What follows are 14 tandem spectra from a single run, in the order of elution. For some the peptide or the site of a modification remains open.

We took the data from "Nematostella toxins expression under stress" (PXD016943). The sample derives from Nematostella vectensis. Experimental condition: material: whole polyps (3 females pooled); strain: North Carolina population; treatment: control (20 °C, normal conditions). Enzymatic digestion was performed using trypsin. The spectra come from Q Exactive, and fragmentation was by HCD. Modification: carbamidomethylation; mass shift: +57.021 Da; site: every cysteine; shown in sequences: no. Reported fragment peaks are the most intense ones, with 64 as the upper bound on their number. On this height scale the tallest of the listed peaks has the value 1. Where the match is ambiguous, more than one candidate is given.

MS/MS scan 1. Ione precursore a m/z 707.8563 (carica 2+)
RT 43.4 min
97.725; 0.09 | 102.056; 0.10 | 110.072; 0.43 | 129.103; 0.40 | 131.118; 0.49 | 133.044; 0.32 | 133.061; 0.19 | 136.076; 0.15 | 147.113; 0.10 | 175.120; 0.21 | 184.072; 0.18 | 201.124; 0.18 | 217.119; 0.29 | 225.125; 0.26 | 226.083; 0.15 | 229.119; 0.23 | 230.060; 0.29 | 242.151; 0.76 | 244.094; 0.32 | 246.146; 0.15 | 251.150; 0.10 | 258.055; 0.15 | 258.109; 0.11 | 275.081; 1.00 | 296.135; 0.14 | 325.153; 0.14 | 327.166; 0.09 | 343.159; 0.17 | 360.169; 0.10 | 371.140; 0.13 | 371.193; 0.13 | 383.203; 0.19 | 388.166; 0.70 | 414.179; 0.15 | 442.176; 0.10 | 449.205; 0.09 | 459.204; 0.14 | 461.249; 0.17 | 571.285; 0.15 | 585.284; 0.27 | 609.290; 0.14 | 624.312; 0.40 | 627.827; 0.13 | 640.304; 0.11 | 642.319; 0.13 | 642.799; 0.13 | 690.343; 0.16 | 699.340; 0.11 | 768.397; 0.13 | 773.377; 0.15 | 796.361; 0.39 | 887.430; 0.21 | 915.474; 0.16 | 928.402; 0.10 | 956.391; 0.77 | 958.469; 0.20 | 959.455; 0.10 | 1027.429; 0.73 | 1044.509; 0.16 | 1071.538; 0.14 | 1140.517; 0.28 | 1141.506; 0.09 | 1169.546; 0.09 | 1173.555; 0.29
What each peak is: b2 = 242.15, immonium H = 110.07, y9 = 1173.56, b9^2 = 585.28, b2-NH3 = 225.13, y2-NH3 = 229.12, y3 = 383.20, y1 = 133.06, y7 = 915.47, y8 = 1044.51, y2 = 246.15, y6 = 768.40, b3 = 371.19, y10-NH3^2 = 642.80, precursor-NH3^2 = 699.34, y5 = 640.30, immonium E = 102.06, b9 = 1169.55
Potential peptides:
1. LQEEFKEQHLN - 0.99
Share of listed intensity explained: 26% | Backbone bonds with an ion: 8 of 10 | Species: Nematostella vectensis

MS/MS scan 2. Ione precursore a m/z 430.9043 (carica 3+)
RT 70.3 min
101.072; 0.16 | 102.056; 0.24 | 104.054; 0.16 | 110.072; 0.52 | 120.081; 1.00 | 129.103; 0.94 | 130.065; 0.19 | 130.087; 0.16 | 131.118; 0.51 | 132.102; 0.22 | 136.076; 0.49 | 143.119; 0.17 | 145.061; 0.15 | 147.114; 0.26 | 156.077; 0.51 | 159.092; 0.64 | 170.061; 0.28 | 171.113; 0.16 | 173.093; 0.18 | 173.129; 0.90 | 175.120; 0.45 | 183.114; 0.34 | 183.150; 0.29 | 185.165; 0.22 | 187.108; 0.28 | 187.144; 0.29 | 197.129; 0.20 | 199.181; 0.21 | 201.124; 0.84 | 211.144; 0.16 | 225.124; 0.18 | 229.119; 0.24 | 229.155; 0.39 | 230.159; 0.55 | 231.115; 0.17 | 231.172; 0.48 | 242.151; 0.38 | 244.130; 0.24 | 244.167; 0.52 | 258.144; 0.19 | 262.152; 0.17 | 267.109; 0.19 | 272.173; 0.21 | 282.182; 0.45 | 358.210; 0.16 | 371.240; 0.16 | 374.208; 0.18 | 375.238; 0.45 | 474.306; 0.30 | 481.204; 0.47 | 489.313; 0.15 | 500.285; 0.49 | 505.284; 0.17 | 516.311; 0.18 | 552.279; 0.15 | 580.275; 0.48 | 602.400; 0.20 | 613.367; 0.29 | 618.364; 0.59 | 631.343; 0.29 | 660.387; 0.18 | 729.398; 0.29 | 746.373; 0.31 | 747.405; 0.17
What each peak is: immonium H = 110.07, y4 = 500.29, b5 = 580.28, b4 = 481.20, y1 = 175.12, y5 = 613.37, immonium E = 102.06, y2 = 272.17, b2 = 267.11, y3 = 371.24, a5 = 552.28
Potential peptides:
1. HEVDVPLEVPR as its M+1 isotope - 0.99
Share of listed intensity explained: 17% | Backbone bonds with an ion: 8 of 10 | Species: Nematostella vectensis

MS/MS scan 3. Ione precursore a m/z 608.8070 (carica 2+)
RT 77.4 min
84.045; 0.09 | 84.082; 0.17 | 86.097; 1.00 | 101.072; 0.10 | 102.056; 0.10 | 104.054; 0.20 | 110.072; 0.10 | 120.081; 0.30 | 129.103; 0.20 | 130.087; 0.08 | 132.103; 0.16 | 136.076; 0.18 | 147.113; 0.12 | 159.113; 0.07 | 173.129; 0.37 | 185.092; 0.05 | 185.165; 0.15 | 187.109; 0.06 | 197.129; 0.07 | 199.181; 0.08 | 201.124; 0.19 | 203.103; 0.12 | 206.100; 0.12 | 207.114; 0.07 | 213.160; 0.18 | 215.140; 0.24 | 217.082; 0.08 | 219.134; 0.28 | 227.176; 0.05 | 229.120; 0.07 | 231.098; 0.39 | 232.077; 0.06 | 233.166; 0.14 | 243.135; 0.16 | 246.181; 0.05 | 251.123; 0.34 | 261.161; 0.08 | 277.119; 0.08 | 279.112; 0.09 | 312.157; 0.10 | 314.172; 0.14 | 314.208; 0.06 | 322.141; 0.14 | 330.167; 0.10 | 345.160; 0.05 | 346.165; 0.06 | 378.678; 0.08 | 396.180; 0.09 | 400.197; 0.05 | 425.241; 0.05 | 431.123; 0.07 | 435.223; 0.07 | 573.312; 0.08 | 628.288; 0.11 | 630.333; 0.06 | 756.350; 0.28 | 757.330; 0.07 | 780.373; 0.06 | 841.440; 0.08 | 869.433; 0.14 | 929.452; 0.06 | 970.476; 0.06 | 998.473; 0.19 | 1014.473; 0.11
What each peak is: immonium L/I = 86.10, b6 = 756.35, y2 = 219.13, immonium M = 104.05, y2-H2O = 201.12, b8 = 998.47, y1 = 132.10, b7 = 869.43, b5 = 628.29, immonium Q = 101.07, immonium E = 102.06, y3-H2O = 330.17, immonium E-H2O = 84.05, a7 = 841.44, b6^2 = 378.68, b7^2 = 435.22, a8 = 970.48, b3 = 400.20
Potential peptides:
1. NREPMQLESL - 0.99
Share of listed intensity explained: 37% | Backbone bonds with an ion: 6 of 9

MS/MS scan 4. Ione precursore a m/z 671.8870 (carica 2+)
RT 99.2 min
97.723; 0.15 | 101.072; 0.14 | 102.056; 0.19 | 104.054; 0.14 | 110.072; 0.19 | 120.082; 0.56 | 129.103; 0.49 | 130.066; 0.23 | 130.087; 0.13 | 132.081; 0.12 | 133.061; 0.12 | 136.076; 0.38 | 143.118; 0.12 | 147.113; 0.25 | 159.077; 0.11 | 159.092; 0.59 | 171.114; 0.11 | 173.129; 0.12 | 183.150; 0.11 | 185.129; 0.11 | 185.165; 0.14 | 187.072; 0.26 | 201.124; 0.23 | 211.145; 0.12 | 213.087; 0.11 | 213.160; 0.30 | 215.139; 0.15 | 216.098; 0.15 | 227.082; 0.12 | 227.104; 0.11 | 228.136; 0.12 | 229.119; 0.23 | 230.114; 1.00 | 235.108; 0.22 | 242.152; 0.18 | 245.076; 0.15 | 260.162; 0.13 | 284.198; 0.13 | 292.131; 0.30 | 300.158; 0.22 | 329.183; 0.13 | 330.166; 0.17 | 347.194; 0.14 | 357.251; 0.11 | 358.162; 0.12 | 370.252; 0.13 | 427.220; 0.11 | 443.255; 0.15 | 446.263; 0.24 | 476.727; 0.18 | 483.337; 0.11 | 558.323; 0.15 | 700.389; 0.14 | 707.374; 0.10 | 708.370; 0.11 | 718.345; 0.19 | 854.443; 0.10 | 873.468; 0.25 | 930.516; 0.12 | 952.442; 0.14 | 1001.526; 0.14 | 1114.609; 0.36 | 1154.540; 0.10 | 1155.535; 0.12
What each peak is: y1-H2O = 129.10, y1 = 147.11, a2 = 201.12, b2 = 229.12, b3 = 300.16, immonium Q = 101.07, y1-NH3 = 130.09, y8 = 930.52
Potential peptides:
1. LDALDKLADQLK - 0.40

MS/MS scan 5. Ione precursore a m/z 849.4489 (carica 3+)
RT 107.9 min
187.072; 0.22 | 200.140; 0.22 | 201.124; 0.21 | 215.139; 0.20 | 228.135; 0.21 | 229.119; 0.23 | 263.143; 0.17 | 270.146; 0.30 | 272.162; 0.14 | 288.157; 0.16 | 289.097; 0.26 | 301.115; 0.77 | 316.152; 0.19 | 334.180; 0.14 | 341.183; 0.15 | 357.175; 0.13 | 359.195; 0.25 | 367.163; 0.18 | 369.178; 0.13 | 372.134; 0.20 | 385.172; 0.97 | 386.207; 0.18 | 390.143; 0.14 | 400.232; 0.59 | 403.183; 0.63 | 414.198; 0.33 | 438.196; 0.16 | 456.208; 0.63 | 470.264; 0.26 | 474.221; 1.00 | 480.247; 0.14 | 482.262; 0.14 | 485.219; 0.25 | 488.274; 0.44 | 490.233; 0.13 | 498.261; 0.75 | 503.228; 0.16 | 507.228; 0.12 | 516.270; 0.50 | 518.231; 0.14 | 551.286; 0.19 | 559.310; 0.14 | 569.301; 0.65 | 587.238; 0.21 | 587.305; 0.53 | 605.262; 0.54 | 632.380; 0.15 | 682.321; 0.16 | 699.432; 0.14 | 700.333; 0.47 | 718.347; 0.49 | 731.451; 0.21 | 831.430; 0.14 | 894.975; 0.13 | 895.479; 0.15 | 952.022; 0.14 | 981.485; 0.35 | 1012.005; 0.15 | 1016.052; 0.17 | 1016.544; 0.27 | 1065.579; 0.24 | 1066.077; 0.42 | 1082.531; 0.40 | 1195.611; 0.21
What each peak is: b3 = 301.12, y19^2 = 1066.08, b4 = 414.20, y18^2 = 1016.54, b2 = 187.07, y3-NH3^2 = 200.14, y6 = 731.45, a4 = 386.21, y16^2 = 895.48, y5 = 632.38, y17^2 = 952.02
Potential peptides:
1. DANIVELSGKLEDSNN[+0.9840]LVESLRK as its M+2 isotope - 0.35
2. DANIVELSGKLEDSN[+0.9840]NLVESLRK as its M+2 isotope - 0.35

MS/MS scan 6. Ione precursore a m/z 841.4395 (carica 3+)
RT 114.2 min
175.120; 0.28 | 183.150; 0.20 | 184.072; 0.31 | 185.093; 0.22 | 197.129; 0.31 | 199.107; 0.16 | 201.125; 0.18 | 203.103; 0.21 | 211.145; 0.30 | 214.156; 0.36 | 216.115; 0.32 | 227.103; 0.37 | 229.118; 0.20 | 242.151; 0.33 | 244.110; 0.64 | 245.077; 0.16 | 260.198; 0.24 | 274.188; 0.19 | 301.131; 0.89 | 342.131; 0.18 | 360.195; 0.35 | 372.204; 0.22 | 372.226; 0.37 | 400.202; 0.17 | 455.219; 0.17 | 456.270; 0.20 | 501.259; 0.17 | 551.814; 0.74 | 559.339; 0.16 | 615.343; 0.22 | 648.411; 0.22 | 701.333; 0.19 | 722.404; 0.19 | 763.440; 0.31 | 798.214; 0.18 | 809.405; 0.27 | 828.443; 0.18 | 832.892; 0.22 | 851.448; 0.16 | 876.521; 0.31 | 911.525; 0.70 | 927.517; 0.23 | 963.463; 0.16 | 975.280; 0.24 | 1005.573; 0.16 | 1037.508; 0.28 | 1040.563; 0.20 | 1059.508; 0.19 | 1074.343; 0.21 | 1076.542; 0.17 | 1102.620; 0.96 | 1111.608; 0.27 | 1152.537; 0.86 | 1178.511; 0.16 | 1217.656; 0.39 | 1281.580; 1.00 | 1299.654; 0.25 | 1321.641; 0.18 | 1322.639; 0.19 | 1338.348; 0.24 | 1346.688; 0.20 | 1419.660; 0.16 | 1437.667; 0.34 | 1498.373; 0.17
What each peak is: y9 = 1102.62, y9^2 = 551.81, y10 = 1217.66, a2 = 214.16, b2 = 242.15, y7 = 876.52, y6 = 763.44, y2 = 260.20, y5 = 648.41, y11 = 1346.69, b12-H2O^2 = 701.33, b9-NH3 = 1059.51, internal EDP = 342.13, b9 = 1076.54, internal DPEI = 455.22, b12 = 1419.66, y8 = 1005.57
Potential peptides:
1. QLFAKEETEVEDPEIDFQLIK as its M+1 isotope - 0.99
Share of listed intensity explained: 28% | Backbone bonds with an ion: 10 of 20 | Species: Nematostella vectensis

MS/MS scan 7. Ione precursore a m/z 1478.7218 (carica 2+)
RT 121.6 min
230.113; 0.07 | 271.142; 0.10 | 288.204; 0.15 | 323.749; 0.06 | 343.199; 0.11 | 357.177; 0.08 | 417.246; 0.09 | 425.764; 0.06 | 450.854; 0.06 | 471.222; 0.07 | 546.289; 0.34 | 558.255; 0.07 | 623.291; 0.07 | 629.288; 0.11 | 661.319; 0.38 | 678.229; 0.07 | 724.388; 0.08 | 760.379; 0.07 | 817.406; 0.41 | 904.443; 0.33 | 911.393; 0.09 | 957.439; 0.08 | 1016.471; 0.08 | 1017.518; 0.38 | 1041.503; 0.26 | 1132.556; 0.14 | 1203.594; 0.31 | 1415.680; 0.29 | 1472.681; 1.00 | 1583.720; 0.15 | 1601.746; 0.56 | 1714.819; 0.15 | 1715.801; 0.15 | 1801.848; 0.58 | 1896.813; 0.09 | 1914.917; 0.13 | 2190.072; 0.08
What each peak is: y14 = 1472.68, y17 = 1801.85, y15 = 1601.75, y7 = 817.41, y5 = 661.32, y9 = 1017.52, y4 = 546.29, y8 = 904.44, y11 = 1203.59, y13 = 1415.68, b12 = 1041.50, y2 = 288.20, y15-H2O = 1583.72, y16 = 1714.82, y10 = 1132.56, y18 = 1914.92, b8 = 629.29, b4 = 271.14, y3 = 417.25, b11-NH3 = 911.39, y6 = 760.38, b7 = 558.26, b6 = 471.22
Potential peptides:
1. GAAAAESAGQNLLSLEGPDADLSGVDEELR as its M+1 isotope - 0.99
Share of listed intensity explained: 84% | Backbone bonds with an ion: 20 of 29 | Species: Nematostella vectensis

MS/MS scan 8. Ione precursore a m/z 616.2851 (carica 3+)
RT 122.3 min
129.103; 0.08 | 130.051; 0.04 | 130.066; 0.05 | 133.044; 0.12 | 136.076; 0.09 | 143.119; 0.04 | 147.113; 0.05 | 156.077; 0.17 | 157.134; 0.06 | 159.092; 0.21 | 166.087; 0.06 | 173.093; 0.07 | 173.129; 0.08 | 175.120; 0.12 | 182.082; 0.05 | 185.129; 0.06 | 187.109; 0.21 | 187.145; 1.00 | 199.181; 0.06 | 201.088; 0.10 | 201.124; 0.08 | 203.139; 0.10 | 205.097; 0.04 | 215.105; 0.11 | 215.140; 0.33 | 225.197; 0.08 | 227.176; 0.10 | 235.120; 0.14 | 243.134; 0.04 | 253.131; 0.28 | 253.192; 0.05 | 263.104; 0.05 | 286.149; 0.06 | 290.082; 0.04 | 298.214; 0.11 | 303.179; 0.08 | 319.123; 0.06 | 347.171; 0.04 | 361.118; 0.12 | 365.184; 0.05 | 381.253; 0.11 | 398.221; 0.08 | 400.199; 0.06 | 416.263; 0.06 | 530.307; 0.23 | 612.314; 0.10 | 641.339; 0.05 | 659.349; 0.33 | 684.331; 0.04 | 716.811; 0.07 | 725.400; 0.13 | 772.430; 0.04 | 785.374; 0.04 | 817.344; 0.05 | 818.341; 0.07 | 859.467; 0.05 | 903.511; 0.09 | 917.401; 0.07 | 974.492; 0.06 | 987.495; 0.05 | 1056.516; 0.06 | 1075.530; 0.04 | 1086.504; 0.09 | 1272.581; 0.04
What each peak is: a2 = 187.15, b2 = 215.14, y2 = 253.13, immonium W = 159.09, y1 = 156.08, y2-H2O = 235.12, immonium C(cam) = 133.04, internal AEC = 361.12, y9 = 1086.50, y11^2 = 716.81, y3 = 400.20, y6 = 785.37, y10 = 1272.58, y5 = 684.33
Potential peptides:
1. TLAECWSDVTHFFPH - 0.99
Share of listed intensity explained: 40% | Backbone bonds with an ion: 9 of 14 | Species: Nematostella vectensis

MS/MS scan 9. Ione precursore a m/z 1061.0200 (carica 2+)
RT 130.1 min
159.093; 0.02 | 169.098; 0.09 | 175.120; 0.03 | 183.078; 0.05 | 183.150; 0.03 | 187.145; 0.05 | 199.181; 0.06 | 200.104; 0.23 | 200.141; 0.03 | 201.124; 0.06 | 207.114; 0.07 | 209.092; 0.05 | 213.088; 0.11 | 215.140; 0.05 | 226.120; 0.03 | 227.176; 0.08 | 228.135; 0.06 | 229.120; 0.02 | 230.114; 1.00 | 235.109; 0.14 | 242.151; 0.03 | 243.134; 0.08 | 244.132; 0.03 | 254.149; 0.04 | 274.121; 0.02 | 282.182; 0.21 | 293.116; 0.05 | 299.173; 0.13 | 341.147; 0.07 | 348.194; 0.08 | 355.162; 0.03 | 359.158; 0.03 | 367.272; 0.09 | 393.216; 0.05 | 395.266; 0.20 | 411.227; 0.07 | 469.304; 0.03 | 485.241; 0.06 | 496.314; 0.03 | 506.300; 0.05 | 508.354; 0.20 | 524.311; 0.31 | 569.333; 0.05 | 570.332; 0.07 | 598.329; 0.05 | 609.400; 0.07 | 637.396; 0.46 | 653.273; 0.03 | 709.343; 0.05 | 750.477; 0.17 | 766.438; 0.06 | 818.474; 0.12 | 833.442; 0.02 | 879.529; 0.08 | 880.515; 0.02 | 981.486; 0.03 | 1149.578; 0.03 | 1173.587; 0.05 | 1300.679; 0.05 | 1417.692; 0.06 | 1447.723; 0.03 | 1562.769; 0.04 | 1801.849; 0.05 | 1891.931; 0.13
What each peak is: y2 = 230.11, b2 = 200.10, b17 = 1891.93, b3 = 299.17, y2-NH3 = 213.09, a6 = 570.33, y3-H2O = 341.15, b5 = 485.24, b12 = 1300.68, b2-NH3 = 183.08, b6 = 598.33, b14 = 1562.77, y3 = 359.16, b13 = 1447.72
Potential peptides:
1. AQVADINTMDKLFDSIEPN - 0.99
Share of listed intensity explained: 35% | Backbone bonds with an ion: 9 of 18 | Species: Nematostella vectensis

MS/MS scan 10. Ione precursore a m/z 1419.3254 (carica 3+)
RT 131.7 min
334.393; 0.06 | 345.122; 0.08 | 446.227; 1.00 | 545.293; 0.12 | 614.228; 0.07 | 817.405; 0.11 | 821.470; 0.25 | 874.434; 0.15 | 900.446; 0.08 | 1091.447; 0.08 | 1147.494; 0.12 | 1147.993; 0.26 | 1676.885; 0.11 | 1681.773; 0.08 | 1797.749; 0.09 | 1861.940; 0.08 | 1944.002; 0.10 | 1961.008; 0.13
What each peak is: y4 = 446.23, y21^2 isotope = 1147.99, b8 = 821.47, b18 = 1961.01, y5 = 545.29, y21^2 = 1147.49, b15^2 = 817.41, b18-NH3 = 1944.00, internal PCSPGD = 614.23
Potential peptides:
1. VRGPSPLNPDEIQDDLLTPCSPGDSGAIEMN[+0.9840]WMDVPSDK as its M+2 isotope - 0.45
2. VRGPSPLNPDEIQDDLLTPCSPGDSGAIEMNWMDVPSDK as its M+3 isotope - 0.05
3. VRGPSPLNPDEIQ[+0.9840]DDLLTPCSPGDSGAIEMNWMDVPSDK as its M+2 isotope - 0.05

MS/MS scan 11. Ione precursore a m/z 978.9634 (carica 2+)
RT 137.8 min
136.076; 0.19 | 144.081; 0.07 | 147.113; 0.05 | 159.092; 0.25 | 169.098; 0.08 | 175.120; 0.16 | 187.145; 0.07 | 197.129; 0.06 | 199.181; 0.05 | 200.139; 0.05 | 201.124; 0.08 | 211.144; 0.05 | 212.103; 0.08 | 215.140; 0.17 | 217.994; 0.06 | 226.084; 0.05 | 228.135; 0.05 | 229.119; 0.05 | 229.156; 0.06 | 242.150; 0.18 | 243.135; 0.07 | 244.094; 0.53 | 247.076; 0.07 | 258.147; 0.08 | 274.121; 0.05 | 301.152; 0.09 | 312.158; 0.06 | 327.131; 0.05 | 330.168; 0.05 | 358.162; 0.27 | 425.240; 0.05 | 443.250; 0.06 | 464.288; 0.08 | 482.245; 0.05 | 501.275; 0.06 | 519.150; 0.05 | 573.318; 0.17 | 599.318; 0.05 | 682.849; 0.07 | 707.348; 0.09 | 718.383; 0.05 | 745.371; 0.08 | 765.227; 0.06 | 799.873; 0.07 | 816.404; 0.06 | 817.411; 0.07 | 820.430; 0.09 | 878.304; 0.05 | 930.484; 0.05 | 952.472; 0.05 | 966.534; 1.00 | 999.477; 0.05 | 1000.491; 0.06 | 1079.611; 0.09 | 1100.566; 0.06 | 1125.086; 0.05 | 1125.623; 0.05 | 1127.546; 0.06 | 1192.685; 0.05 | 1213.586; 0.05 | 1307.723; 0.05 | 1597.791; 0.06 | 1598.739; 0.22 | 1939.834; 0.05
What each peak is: y8 = 966.53, internal EDL = 358.16, immonium Y = 136.08, y9 = 1079.61, y4 = 464.29, b2 = 247.08, b6 = 765.23, y10 = 1192.69, y1 = 147.11, b7 = 878.30, y11 = 1307.72, internal DNCE = 519.15
Potential peptides:
1. MDNCEDLIPEYLGFIK - 0.90
Share of listed intensity explained: 31% | Backbone bonds with an ion: 7 of 15

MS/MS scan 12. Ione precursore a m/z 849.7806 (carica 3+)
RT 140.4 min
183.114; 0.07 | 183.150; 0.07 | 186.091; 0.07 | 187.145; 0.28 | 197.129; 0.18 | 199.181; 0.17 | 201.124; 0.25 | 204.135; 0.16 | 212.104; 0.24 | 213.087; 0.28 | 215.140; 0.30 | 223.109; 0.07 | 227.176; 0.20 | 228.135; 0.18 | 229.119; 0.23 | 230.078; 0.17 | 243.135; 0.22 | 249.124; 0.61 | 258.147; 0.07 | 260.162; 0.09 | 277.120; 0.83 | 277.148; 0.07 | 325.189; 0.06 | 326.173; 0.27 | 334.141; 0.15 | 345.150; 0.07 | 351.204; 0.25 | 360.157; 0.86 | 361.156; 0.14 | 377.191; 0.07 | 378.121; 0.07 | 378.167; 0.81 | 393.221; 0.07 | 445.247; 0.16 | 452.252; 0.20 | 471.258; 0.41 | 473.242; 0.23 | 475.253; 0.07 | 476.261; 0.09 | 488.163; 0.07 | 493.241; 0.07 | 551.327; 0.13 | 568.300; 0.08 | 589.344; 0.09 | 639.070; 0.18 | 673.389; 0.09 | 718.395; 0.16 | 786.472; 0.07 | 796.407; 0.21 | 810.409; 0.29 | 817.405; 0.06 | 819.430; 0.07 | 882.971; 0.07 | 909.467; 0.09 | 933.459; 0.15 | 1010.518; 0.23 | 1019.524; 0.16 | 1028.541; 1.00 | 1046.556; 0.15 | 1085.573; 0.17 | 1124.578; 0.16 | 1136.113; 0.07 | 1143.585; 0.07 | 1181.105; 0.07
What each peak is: y19^2 = 1028.54, b3-H2O = 360.16, b2 = 277.12, b3 = 378.17, a2 = 249.12, internal TI = 215.14, y8 = 810.41, internal TI-CO = 187.15, internal PD = 213.09, internal IPD = 326.17, internal TV = 201.12, y3 = 351.20, b4-H2O = 473.24, internal DL = 229.12, y10 = 1010.52, internal LE = 243.14, y4 = 452.25, internal LL = 227.18, internal TI-H2O = 197.13, internal LL-CO = 199.18, y2 = 204.14, y19-H2O^2 = 1019.52, y5 = 551.33, y9 = 909.47, internal PDLLE = 568.30, b14^2 = 819.43, internal TV-H2O = 183.11
Potential peptides:
1. FETIPDLLELDHLTVSGDVTFGK as its M+1 isotope - 0.90
Share of listed intensity explained: 66% | Backbone bonds with an ion: 10 of 22 | Species: Nematostella vectensis

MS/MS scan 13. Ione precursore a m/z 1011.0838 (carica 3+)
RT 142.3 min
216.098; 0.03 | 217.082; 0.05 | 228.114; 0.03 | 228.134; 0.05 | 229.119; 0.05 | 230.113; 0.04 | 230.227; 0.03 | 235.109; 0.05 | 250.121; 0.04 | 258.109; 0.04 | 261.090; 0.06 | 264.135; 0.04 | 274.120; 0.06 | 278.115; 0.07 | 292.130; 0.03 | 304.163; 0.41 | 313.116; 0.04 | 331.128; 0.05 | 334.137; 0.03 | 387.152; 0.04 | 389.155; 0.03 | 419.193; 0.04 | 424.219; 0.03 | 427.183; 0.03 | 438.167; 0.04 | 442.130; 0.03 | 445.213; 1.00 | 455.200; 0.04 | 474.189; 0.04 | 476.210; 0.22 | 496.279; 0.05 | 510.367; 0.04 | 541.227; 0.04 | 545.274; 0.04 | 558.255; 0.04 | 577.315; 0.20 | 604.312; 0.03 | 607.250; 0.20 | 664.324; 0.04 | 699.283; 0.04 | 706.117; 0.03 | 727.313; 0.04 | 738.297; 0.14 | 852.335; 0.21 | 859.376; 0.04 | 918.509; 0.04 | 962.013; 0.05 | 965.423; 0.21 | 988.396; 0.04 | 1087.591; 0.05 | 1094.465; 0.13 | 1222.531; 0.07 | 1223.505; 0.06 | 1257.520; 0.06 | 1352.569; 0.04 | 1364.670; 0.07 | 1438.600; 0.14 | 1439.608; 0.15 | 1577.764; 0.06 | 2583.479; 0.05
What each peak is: y2 = 304.16, y4 = 476.21, y7 = 852.34, y8 = 965.42, y5 = 607.25, y12 isotope = 1439.61, y12 = 1438.60, y6 = 738.30, y9 = 1094.47, y10 = 1222.53, b11-H2O = 1257.52, b2-H2O = 274.12, internal LN = 228.13, internal ES = 217.08, b5-H2O = 699.28, b3 = 455.20, b7 = 859.38, b3-NH3 = 438.17, internal EQ = 258.11, a2 = 264.14, b8 = 988.40, internal EQE = 387.15, internal SEQE = 474.19, y3 = 419.19, internal EQ-CO = 230.11, b2 = 292.13
Potential peptides:
1. QYYFDAAEAESWMSEQELNMMGDER as its M+1 isotope - 0.70
2. QYYFDAAEAESWMSEQ[+0.9840]ELNMMGDER - 0.25
Species: Nematostella vectensis

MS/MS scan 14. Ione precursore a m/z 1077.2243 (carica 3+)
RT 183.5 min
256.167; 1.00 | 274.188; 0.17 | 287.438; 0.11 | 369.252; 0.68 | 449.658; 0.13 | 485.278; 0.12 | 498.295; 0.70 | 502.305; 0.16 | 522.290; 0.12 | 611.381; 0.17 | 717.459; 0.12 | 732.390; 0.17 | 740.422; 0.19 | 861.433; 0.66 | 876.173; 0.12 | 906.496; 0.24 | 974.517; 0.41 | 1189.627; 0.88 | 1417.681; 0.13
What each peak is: b2 = 256.17, y10 = 1189.63, b4 = 498.30, b3 = 369.25, y7 = 861.43, y8 = 974.52, b6 = 740.42, y2 = 274.19, y6 = 732.39, b5 = 611.38, y4 = 502.31, y4-NH3 = 485.28
Potential peptides:
1. [+43.0058]-VLIELETTLGSNEIEQEVSQIETEDIVR - 0.40